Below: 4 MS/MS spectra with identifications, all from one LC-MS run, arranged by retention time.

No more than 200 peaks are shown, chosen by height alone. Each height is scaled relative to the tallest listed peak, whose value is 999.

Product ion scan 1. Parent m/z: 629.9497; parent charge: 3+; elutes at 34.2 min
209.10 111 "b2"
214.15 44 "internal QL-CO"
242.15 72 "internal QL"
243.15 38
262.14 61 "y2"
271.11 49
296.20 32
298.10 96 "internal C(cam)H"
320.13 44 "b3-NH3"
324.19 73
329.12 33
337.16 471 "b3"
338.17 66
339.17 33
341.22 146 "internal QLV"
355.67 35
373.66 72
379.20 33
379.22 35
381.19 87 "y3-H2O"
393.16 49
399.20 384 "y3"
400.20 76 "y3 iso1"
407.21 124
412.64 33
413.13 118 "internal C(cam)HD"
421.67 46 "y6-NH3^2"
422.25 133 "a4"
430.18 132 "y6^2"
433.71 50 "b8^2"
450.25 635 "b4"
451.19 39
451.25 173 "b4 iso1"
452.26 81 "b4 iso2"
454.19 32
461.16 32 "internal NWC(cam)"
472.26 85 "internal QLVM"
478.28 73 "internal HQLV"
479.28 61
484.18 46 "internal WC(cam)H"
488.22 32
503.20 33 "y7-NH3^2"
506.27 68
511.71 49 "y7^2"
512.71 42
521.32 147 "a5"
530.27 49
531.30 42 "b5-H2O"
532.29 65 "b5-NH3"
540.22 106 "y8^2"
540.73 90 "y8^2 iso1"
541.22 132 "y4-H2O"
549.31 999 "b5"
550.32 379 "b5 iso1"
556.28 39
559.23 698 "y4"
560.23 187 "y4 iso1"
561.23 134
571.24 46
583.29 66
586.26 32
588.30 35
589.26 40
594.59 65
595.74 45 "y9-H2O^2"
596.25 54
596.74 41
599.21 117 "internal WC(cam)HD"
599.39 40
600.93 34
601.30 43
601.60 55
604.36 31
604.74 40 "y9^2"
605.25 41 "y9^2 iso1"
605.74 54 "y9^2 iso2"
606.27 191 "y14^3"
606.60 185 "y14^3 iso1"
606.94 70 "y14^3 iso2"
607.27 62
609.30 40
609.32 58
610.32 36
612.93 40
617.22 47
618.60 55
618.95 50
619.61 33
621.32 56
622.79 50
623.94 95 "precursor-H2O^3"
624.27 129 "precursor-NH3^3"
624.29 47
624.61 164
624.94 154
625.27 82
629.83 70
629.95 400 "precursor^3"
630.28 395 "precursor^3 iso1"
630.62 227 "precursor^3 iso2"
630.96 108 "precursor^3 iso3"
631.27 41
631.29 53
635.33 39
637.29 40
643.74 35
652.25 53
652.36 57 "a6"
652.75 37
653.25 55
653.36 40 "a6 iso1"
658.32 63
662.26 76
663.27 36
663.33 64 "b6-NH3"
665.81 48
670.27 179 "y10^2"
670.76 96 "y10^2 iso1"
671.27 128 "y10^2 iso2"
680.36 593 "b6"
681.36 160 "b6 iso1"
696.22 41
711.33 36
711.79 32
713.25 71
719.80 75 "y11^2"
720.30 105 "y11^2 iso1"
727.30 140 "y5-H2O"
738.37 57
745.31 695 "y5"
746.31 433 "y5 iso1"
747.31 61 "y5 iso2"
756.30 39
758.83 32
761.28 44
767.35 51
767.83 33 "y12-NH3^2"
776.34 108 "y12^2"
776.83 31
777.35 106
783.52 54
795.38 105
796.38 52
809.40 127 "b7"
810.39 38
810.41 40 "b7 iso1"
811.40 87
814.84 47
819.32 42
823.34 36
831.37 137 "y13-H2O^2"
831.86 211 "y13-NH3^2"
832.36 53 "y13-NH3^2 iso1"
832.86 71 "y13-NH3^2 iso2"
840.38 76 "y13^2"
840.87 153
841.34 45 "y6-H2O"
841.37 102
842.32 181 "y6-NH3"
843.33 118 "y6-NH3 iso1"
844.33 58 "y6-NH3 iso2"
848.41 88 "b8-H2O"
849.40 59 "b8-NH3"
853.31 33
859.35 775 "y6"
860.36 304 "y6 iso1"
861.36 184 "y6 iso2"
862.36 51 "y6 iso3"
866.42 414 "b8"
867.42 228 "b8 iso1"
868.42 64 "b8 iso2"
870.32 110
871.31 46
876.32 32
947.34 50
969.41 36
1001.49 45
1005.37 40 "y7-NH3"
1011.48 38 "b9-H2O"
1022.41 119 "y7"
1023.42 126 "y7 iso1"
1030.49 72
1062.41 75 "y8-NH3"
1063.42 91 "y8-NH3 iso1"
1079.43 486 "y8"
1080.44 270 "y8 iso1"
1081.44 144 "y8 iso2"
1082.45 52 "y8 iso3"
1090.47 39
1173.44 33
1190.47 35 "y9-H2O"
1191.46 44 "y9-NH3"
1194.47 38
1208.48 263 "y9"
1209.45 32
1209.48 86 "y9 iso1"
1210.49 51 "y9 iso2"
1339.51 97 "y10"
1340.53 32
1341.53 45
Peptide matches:
1) AHQLVMEGYNWC(cam)HDK [99%]
Chemical formula: C82H118N24O24S2; Precursor mass error: +4.3 ppm; Matched intensity: 76%; Precursor neutral mass: 1886.827 Da

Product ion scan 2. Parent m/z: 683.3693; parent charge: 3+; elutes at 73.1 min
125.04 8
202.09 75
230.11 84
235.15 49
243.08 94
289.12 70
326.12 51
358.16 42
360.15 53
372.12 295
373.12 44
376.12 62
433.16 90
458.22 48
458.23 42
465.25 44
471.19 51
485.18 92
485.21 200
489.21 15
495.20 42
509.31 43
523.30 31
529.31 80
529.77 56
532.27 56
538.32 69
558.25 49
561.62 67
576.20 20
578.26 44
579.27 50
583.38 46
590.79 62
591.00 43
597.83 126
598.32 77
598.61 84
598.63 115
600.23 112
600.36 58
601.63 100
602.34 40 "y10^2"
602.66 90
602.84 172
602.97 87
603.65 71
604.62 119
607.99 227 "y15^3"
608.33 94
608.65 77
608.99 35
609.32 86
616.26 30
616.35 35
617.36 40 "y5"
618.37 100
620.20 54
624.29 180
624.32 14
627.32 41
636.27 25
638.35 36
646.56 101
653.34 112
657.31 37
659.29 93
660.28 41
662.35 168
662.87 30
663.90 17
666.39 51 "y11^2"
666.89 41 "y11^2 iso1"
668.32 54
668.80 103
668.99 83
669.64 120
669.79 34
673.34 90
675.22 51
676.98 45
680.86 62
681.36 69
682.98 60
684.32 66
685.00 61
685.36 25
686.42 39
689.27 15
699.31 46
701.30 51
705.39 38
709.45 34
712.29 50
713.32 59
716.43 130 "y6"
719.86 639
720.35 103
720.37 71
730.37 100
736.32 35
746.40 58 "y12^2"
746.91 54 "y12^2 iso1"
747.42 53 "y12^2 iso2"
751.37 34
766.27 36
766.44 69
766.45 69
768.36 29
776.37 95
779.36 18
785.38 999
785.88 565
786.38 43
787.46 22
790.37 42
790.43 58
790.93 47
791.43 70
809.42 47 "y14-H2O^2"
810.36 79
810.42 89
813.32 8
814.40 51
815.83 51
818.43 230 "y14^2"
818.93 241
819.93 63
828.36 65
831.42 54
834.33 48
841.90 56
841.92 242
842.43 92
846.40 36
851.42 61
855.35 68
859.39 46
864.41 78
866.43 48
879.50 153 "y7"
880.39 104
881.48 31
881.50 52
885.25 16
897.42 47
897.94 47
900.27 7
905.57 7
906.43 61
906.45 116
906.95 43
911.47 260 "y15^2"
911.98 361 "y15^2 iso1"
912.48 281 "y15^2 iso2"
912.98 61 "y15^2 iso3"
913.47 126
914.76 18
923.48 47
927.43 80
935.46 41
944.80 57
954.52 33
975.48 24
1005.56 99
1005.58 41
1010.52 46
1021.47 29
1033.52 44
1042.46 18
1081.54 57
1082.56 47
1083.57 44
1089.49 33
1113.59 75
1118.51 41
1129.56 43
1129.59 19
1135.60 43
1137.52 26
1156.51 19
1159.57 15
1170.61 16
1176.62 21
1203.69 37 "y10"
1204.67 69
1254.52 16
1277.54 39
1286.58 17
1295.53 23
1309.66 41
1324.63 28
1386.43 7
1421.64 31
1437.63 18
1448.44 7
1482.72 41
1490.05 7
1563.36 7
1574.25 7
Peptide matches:
1) LIWGSC(cam)KPQVYVDTILR [90%]
Chemical formula: C94H150N24O25S; Precursor mass error: -3.1 ppm; Matched intensity: 14%; Precursor neutral mass: 2047.086 Da

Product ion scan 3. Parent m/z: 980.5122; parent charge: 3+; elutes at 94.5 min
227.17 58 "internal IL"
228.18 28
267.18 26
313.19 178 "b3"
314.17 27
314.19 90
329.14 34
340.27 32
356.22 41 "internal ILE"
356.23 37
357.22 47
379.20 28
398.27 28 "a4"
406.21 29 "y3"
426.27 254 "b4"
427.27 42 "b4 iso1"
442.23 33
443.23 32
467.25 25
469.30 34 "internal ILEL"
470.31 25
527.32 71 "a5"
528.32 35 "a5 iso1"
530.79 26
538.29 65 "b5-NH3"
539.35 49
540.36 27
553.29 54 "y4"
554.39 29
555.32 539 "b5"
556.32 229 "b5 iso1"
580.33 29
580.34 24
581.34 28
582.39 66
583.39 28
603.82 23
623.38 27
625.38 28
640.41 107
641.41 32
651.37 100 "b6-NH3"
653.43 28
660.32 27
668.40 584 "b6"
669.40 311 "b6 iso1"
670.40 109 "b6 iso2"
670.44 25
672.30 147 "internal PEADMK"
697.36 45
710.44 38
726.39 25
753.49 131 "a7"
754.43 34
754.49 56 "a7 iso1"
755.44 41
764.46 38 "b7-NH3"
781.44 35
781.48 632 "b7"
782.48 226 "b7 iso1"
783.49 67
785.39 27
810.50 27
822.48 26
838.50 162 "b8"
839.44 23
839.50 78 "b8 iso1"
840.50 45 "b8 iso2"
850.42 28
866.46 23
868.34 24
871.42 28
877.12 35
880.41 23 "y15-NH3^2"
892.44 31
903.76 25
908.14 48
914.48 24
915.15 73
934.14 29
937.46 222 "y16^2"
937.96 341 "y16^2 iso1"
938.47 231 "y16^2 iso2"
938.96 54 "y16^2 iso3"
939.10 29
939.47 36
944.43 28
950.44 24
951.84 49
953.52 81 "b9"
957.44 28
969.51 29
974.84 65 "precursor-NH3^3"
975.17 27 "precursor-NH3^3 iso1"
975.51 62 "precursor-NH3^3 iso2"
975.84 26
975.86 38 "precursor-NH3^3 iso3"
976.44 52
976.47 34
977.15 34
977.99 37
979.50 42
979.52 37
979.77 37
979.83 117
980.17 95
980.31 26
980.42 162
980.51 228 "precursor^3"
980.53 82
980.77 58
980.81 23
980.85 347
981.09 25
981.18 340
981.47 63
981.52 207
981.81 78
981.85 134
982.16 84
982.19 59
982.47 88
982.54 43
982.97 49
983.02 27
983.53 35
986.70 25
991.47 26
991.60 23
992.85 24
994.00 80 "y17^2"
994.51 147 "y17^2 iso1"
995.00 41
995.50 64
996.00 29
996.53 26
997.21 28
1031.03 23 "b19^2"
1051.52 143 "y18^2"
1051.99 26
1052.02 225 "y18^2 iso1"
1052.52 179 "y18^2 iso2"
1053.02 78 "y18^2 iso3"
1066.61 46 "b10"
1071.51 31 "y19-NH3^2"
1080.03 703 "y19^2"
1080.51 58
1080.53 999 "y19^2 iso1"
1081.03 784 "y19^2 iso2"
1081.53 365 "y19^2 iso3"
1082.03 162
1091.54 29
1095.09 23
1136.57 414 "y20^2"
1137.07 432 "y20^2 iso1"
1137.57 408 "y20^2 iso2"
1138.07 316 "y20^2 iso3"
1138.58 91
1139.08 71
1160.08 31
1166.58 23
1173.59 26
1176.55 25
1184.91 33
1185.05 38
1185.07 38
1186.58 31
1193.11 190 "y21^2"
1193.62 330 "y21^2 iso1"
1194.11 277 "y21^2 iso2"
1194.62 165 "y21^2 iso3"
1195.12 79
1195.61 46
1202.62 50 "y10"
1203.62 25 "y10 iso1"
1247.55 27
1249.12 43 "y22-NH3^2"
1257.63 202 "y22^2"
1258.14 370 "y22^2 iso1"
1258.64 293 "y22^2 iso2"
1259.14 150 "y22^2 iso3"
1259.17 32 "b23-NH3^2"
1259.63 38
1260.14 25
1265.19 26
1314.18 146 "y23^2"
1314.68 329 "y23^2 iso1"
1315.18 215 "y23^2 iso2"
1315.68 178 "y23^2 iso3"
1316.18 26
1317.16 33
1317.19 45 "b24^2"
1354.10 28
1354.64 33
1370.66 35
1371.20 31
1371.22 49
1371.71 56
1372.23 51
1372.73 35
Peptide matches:
1) AQILELIGDLPEADMKPPENVLFVC(cam)K [90%]
Chemical formula: C132H215N31O40S2; Precursor mass error: -1.2 ppm; Matched intensity: 70%; Precursor neutral mass: 2938.515 Da

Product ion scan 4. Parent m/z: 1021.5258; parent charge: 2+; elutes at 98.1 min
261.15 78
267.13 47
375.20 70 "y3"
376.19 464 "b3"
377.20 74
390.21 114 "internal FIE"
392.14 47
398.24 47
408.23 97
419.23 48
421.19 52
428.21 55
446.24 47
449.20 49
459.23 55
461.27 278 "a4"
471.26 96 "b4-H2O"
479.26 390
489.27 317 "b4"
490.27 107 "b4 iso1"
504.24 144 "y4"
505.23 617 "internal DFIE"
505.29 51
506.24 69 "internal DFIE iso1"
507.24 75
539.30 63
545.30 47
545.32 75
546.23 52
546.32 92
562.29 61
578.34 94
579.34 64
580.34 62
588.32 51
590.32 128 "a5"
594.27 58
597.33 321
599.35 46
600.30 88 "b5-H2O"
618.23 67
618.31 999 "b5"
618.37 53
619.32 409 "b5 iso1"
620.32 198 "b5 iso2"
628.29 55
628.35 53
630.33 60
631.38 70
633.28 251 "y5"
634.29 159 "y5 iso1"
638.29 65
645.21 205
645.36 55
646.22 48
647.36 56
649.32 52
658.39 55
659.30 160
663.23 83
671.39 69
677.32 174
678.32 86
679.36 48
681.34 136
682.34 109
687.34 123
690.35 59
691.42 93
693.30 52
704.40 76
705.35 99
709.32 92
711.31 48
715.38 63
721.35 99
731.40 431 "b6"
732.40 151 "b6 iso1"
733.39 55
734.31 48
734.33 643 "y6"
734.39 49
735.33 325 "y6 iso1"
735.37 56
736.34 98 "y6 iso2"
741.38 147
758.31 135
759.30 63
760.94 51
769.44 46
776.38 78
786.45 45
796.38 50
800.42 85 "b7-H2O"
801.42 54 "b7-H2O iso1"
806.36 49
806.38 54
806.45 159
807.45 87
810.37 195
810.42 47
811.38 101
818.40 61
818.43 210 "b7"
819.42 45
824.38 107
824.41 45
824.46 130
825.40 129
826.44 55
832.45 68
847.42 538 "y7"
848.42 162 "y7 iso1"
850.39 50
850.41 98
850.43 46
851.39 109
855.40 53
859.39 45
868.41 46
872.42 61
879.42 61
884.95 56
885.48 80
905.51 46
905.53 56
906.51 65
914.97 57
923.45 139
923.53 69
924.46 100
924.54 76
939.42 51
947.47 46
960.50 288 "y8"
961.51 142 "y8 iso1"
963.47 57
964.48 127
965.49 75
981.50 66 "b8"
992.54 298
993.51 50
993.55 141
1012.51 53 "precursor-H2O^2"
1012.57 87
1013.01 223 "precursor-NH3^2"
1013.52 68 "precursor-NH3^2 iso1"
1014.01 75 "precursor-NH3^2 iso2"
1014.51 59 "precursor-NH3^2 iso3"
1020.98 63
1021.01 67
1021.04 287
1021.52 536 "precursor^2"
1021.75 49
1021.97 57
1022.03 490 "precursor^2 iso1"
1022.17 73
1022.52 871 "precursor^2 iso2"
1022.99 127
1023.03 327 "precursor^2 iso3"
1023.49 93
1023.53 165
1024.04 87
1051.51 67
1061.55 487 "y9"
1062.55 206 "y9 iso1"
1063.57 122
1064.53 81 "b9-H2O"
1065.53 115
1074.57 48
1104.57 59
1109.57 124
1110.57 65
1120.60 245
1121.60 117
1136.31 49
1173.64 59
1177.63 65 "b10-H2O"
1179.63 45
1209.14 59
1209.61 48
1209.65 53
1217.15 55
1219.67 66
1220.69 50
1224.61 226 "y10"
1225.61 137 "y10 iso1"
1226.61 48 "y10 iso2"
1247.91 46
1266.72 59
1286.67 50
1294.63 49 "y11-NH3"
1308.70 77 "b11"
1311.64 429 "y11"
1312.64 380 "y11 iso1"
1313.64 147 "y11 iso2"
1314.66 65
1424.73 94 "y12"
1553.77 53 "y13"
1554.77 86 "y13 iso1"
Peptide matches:
1) IDFIEISYTLITEEAER [99%]
Chemical formula: C92H144N20O32; Precursor mass error: +5.6 ppm; Matched intensity: 52%; Precursor neutral mass: 2041.037 Da

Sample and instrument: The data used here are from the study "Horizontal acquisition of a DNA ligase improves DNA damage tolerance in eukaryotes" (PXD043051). Sample species: Adineta vaga. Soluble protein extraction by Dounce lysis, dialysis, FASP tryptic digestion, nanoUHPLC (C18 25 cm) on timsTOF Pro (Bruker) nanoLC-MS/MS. Sample details: material: whole animal soluble protein extract. Digestion of the proteins employed trypsin. Instrument used: timsTOF Pro.